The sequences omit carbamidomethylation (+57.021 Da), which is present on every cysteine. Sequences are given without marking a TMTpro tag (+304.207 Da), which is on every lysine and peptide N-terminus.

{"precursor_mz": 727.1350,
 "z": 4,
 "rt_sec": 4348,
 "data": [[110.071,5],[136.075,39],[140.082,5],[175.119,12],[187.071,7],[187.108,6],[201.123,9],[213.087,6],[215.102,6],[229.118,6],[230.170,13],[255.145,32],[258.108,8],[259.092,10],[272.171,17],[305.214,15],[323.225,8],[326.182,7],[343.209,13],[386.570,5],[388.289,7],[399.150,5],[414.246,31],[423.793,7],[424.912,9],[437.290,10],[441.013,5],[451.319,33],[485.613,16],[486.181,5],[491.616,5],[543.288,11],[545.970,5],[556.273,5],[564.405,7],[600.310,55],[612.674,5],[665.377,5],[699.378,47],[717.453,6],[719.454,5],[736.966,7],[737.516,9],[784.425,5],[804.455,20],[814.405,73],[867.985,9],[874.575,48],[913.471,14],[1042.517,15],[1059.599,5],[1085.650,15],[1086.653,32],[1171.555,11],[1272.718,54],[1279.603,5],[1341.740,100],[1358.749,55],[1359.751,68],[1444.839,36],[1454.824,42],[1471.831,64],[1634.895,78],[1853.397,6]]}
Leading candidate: KHPDADSLYVEEVDVGEAAPR
Match confidence: secure, 99%
Other candidates: -
Modified residues: only the fixed ones | Theoretical neutral mass: 2904.5114 Da | Protein match: Aminoacyl tRNA synthase complex-interacting multifunctional protein 1 (Aimp1, P31230) | Location: 165-185 | Precursor neutral mass: 2904.511 Da | Order taken from the database: P3-D4
Fragment ions:
110.071: imm H
136.075: imm Y
175.119: y1
187.071: DA internal
187.108: VD-CO internal
201.123: SL internal
213.087: PD internal
215.102: VD internal
229.118: VE internal
255.145: y2-NH3
258.108: GEA internal
259.092: EE internal
272.171: y2
305.214: whole tag
326.182: y3-NH3
343.209: y3
386.570: b5^3
399.150: PDAD internal
414.246: y4
424.912: b6^3
486.181: PDADS internal
491.616: b8^3
543.288: y5
545.970: b9^3
600.310: y6
699.378: y7
737.516: b1
814.405: y8
867.985: b10^2
874.575: b2
913.471: y9
1042.517: y10
1086.653: b4
1171.555: y11
1272.718: b6
1341.740: b7-H2O
1359.751: b7
1454.824: b8-H2O

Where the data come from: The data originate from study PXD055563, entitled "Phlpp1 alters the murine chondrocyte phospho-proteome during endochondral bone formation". The sample is from Mus musculus. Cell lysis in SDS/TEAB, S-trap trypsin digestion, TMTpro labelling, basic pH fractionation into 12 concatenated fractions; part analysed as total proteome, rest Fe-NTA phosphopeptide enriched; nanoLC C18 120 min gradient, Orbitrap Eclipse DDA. Conditions of this sample: material: chondrocytes; extract: total protein (unenriched); fraction: 07. Proteolysis was carried out with trypsin.